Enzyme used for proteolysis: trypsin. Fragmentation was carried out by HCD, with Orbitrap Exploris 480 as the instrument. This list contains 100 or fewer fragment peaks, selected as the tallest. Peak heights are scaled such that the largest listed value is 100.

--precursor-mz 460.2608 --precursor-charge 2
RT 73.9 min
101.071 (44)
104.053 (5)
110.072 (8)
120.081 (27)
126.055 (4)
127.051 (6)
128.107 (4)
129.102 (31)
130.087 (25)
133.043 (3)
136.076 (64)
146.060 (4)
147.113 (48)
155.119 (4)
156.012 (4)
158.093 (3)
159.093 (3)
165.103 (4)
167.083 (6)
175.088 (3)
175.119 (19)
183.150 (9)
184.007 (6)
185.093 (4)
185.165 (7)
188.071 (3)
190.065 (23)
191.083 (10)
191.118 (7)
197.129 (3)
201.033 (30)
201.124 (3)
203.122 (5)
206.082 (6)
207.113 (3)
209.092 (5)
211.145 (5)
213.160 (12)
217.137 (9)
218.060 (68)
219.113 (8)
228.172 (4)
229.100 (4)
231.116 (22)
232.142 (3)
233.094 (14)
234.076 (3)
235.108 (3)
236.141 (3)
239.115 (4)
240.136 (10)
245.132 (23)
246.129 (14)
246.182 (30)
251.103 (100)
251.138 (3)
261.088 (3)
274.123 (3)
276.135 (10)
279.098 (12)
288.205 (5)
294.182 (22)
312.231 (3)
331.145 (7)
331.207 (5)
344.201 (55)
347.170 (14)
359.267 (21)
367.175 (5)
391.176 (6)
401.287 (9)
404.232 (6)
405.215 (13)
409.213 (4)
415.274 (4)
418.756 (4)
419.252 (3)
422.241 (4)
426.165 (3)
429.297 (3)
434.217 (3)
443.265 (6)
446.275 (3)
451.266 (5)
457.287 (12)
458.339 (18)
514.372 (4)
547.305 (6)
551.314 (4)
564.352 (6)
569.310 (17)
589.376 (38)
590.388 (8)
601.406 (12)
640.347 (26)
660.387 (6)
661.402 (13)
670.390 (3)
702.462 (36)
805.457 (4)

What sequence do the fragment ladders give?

Precursor (2+) at m/z 460.2608: neutral mass 918.507 Da.

We read the y series from the C-terminus, starting from water plus a proton (19.018):
y1 147.113: +128.095 = K
y2 246.182: +99.069 = V
y3 359.267: +113.085 = L/I
y4 458.339: +99.072 = V
y5 589.376: +131.037 = M
y6 702.462: +113.086 = L/I
Taking the last y ion from MH+ leaves 217.05 = a gap that fits C(+57.02) + G (order open)

From a start of one proton (1.007), the b ions read from the N-terminal end:
b2 218.060: +217.053 = a gap that fits C(+57.02) + G (order open)
b3 331.145: +113.085 = L/I

Together the steps give (217.053 Da)LMVLVK, with each open stretch written as its mass. Read L as L or I.

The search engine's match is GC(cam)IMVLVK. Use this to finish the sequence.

GC(cam) accounts for the 217.053 gap (calc. 217.052).
Peptide mass: 918.503 Da (calculated).

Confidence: 99%
Annotated peaks: [(218.06, "b2"), (344.20, "internal-IMV"), (147.11, "y1"), (589.38, "y5"), (702.46, "y6"), (129.10, "y1-18"), (246.18, "y2"), (130.09, "y1-17"), (190.07, "a2"), (359.27, "y3"), (458.34, "y4"), (457.29, "internal-IMVL"), (331.15, "b3"), (104.05, "Imm-M"), (228.17, "y2-18"), (133.04, "Imm-C(cam)"), (312.23, "internal-VLV")]